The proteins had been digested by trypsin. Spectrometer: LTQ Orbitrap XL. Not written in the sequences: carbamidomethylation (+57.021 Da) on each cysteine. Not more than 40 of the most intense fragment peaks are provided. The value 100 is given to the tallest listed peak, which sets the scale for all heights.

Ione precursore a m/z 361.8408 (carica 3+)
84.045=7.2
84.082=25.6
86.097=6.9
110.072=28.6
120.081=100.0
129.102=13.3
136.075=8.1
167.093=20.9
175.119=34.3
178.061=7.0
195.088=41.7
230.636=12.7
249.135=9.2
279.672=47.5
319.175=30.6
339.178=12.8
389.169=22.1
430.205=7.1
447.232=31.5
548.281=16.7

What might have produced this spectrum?
GHGHFTQSGR (prob. 99%)

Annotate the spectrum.
immonium Q-17: 84.045
immonium H: 110.072
immonium F: 120.081
a(2): 167.093
y(1): 175.119
b(2): 195.088
y(3): 319.175
b(4): 389.169
y(4)-17: 430.205
y(4): 447.232
y(5): 548.281

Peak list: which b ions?
b2 and b4.

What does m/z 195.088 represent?
At m/z 195.088: b(2), corresponding to the first 2 residues (GH), charge 1+.

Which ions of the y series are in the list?
y1, y3, y4 and y5.